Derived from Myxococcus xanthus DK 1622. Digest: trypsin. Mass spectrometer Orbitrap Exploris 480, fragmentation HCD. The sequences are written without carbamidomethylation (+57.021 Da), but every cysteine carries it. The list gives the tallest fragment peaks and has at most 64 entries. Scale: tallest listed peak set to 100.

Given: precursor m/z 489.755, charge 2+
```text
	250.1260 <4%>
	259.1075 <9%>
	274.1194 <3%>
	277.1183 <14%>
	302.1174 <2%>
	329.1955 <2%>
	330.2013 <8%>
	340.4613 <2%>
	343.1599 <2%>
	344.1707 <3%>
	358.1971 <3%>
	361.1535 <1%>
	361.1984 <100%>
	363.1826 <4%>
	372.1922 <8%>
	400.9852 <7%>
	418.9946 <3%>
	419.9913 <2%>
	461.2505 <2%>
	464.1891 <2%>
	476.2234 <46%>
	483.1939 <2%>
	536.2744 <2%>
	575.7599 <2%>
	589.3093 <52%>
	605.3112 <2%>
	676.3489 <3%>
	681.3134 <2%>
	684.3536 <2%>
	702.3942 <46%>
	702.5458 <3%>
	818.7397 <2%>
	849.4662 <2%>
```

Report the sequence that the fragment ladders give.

The precursor is at m/z 489.755, its charge is 2+, and its neutral mass is 977.495 Da.

y ladder from the C-terminus, baseline water + proton = 19.018:
y2 361.1984: +342.1806 = a gap that could be R + W
y3 476.2234: +115.0250 = D
y4 589.3093: +113.0859 = L/I
y5 702.3942: +113.0849 = L/I
y6 849.4662: +147.0720 = F
Between the last y ion and the whole peptide (MH+): 129.04 = E

Combined: EFLLD{342.1806}. These steps give only the mass of each gap. Leu and Ile weigh the same, so both are written L.

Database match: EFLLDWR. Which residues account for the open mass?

WR accounts for the 342.1806 gap (calc. 342.180).
The whole peptide comes to 977.497 Da, against 977.495 measured.

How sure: 99%
Assignments:
361.1984  y2
589.3093  y4
702.3942  y5
476.2234  y3
277.1183  b2
259.1075  b2-H2O
372.1922  b3-H2O
344.1707  y2-NH3
849.4662  y6